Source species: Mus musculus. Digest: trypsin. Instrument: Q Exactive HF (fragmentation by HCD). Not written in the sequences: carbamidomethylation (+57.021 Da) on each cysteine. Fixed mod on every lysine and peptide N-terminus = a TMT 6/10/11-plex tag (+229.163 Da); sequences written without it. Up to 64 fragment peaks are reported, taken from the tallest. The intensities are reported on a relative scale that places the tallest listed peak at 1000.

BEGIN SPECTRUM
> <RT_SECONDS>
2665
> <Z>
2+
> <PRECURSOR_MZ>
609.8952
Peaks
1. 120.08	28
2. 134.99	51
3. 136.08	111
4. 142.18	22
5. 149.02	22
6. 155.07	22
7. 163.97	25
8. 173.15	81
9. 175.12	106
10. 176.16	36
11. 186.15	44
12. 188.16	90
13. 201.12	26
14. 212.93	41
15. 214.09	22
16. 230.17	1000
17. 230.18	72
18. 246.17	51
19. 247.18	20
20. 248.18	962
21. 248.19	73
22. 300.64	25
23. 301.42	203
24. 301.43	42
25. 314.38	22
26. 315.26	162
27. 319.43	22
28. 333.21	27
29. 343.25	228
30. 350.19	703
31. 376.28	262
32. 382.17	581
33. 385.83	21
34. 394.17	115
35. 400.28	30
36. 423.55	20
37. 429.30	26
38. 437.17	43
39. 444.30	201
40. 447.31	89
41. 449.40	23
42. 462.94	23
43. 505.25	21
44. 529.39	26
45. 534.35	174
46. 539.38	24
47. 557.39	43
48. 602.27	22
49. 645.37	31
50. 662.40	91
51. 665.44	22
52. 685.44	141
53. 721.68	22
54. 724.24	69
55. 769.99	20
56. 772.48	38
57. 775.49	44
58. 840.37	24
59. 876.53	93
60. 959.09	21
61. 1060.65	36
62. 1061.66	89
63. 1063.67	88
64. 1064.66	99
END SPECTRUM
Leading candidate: LTLQSAK
Match confidence: 0.99
Elemental formula: C49[13C]8H101N11[15N]2O15
Mass error: +0.8 ppm
Matched intensity: 38%
Bonds covered: 6 of 6
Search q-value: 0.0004
From protein: Merlin (Nf2, P46662)
Position in protein: 581-587
Stretches of unproven order: none
Fragment assignments: 230.17 (intact tag) | 315.26 (a1) | 343.25 (b1) | 376.28 (y1) | 429.30 (y2-H2O) | 444.30 (b2) | 447.31 (y2) | 529.39 (a3) | 534.35 (y3) | 539.38 (b3-H2O) | 557.39 (b3) | 645.37 (y4-NH3) | 662.40 (y4) | 685.44 (b4) | 772.48 (b5) | 775.49 (y5) | 876.53 (y6)